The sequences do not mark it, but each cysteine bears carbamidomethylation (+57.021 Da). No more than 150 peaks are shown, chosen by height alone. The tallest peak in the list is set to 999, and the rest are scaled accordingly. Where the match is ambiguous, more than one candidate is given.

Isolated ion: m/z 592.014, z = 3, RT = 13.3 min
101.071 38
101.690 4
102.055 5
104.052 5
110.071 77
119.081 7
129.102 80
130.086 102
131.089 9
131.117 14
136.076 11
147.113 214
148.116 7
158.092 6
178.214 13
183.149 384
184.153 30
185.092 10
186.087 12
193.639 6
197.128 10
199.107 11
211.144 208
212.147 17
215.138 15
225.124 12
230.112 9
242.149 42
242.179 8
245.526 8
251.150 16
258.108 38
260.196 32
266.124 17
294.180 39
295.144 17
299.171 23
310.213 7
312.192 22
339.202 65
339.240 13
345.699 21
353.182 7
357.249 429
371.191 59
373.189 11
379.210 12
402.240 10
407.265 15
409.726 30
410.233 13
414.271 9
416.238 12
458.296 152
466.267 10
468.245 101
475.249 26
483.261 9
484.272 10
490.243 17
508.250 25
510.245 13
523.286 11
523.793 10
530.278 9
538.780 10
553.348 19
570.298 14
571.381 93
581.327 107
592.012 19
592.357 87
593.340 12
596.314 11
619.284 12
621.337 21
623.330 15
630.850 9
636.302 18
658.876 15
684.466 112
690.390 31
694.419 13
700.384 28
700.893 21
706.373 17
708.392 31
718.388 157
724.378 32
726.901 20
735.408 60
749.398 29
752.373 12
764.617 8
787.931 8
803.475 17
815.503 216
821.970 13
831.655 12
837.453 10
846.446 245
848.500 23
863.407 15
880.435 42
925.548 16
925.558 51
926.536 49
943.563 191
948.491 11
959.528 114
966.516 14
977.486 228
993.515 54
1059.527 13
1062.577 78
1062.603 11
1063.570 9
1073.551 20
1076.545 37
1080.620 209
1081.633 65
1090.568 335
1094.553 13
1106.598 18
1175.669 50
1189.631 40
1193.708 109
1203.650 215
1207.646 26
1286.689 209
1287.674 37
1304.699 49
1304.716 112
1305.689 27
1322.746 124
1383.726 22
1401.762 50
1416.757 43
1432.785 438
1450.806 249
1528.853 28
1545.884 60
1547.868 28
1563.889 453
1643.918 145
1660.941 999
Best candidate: IPLQELHQMILTPIK - about even, 50% or LPLQELHQMILTPIK - about even, 50%
Observed mass: 1773.020 Da
Labelled peaks for the leading candidate: 101.071 Imm-Q; 102.055 Imm-E; 104.052 Imm-M; 110.071 Imm-H; 129.102 y1-H2O; 130.086 y1-NH3; 131.089 y1-NH3 M+1; 147.113 y1; 148.116 y1 M+1; 183.149 a2; 184.153 a2 M+1; 197.128 int(LT-H2O); 199.107 int(TP); 211.144 b2; 212.147 b2 M+1; 215.138 int(LT); 230.112 int(QE-CO); 242.149 int(LQ); 251.150 int(LH); 258.108 int(QE); 260.196 y2; 266.124 int(HQ); 294.180 int(LTP-H2O); 312.192 int(LTP); 339.202 int(PLQ); 339.240 y3-H2O; 353.182 int(LQE-H2O); 357.249 y3; 371.191 int(LQE); 373.189 int(QMI); 379.210 int(LHQ); 416.238 b7^2; 458.296 y4; 468.245 int(PLQE); 484.272 y12^3; 508.250 int(QELH); 510.245 int(LHQM); 571.381 y5; 581.327 b5; 592.012 parent^3; 658.876 b11^2; 684.466 y6; 700.384 b12-H2O^2; 718.388 int(PLQELH); 815.503 y7; 821.970 y14-H2O^2; 925.558 y8-H2O; 926.536 y8-NH3; 943.563 y8; 959.528 b8; 1062.577 a9; 1062.603 y9-H2O; 1073.551 b9-NH3; 1080.620 y9; 1090.568 b9; 1193.708 y10; 1203.650 b10; 1322.746 y11; 1432.785 y12-H2O; 1450.806 y12; 1545.884 y13-H2O; 1563.889 y13; 1643.918 y14-NH3; 1660.941 y14

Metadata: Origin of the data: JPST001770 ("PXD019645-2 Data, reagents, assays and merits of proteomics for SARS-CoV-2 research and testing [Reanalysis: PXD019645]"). The digestion used trypsin. The peptides were measured on Orbitrap Fusion Lumos.